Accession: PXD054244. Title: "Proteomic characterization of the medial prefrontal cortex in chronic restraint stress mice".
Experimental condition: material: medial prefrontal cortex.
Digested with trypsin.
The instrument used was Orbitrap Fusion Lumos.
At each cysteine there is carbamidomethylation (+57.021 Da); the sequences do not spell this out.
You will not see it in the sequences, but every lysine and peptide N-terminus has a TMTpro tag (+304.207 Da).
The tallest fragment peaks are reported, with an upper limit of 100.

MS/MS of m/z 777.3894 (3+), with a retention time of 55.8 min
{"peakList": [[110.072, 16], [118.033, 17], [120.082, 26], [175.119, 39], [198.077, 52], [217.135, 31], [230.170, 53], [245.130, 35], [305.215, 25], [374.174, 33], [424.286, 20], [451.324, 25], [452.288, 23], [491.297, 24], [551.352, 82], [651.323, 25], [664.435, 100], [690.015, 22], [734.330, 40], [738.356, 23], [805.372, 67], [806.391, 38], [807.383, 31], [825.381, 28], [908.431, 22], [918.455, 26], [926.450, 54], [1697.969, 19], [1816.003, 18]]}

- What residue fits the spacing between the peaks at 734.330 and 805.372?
  The gap equals 71.042 and corresponds to alanine (A), which has a residue mass of 71.037.

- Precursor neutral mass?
  By the relation M = (m/z − 1.00728) × 3, M is 2329.146 Da.

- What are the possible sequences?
  WCSSTPFELIAAEETER (confidence 90%)

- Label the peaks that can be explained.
  Imm-F at 120.08; y_1 at 175.12; intact tag at 305.22; internal PFE at 374.17; b_1 at 491.30; b_2 at 651.32; y_6 at 734.33; b_3 at 738.36; y_7 at 805.37; b_4-H2O at 807.38; b_4 at 825.38; b_5-H2O at 908.43; y_8 at 918.46; b_5 at 926.45

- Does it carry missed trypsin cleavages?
  Count: 0.

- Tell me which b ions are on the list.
  b1, b2, b3, b4 and b5.